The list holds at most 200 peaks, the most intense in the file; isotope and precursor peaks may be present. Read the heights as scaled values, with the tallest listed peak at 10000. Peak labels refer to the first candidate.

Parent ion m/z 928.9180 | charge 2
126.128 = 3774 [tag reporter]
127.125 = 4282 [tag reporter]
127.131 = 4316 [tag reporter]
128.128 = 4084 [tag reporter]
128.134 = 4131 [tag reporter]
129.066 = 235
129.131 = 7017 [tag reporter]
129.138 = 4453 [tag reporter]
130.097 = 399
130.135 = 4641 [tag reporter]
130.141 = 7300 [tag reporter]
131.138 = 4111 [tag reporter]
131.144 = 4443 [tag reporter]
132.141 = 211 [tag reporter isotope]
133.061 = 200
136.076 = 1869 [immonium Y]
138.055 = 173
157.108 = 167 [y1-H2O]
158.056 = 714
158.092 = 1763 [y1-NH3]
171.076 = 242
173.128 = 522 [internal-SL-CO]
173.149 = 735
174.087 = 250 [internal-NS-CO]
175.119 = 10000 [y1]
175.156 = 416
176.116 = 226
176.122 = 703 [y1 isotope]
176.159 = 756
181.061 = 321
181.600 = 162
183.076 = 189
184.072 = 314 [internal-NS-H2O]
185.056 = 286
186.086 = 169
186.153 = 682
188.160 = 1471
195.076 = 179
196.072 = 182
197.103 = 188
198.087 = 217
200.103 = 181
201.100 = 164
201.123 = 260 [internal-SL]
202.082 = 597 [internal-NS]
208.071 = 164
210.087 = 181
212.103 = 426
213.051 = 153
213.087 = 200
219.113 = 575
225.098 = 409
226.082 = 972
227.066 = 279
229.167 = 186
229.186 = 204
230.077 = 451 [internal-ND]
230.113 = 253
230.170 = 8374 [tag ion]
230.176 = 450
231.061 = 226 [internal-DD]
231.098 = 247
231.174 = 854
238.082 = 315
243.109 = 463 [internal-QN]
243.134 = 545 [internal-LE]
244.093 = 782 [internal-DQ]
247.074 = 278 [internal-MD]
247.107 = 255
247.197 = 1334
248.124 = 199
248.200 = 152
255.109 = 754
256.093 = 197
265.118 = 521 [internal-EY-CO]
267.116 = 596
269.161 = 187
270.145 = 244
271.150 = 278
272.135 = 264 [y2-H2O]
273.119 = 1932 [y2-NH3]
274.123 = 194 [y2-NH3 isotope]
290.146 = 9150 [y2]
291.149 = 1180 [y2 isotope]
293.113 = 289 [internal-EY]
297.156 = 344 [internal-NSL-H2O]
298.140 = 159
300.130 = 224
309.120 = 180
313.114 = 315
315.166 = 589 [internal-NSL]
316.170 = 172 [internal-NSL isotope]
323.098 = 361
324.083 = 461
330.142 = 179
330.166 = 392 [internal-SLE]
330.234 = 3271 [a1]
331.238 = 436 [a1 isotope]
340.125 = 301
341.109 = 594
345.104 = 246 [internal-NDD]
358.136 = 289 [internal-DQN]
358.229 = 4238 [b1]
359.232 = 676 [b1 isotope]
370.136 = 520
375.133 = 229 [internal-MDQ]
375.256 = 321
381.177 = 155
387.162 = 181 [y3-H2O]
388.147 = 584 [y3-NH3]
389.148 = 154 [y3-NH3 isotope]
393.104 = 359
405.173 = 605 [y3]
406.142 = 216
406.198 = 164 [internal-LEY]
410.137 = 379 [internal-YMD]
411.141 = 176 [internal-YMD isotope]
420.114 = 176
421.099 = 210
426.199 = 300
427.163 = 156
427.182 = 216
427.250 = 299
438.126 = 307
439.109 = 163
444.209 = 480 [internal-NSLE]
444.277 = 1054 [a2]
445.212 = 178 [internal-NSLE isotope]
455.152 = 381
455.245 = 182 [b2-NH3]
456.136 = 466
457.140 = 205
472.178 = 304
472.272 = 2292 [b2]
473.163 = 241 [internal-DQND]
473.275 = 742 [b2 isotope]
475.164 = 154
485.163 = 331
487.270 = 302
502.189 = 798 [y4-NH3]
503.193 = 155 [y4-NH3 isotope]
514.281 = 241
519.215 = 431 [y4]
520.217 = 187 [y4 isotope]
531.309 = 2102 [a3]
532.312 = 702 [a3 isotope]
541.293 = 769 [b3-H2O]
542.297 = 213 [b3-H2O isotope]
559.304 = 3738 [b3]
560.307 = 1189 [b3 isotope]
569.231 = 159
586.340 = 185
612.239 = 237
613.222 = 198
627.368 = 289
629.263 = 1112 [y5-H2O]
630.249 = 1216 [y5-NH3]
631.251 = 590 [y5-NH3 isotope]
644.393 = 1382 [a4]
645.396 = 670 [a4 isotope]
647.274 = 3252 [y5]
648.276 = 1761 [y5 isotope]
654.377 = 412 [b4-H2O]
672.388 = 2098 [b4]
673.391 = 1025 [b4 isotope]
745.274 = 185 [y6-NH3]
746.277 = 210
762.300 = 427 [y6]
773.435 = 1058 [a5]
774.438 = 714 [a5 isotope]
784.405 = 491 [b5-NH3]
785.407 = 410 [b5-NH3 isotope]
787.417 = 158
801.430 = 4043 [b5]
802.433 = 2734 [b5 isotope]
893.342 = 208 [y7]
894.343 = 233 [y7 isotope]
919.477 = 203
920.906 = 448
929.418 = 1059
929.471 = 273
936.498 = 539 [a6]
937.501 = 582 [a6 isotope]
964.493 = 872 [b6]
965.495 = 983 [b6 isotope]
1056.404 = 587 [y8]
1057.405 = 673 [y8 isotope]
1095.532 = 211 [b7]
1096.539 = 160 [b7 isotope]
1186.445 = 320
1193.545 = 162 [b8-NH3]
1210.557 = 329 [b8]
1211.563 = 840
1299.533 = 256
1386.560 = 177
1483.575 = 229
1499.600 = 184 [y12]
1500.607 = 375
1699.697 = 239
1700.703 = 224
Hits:
1. [TMT6plex]-QNSLEYMDQNDDR: 99%
Molecular formula: C72[13C]4H118N21[15N]O30S | Calculated monoisotopic mass: 1855.8209 Da | Precursor mass error: +0.3 ppm | From protein: Hepatic and glial cell adhesion molecule (Hepacam, A0A8I6B3X3) | Species: Rattus norvegicus | Stretches of unproven order: none

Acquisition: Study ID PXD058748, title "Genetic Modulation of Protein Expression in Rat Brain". Biological source: Rattus norvegicus. Conditions of this sample: material: whole brain. The sample was digested using trypsin. The peptide ions were fragmented by HCD; the mass spectrometer was Orbitrap Fusion.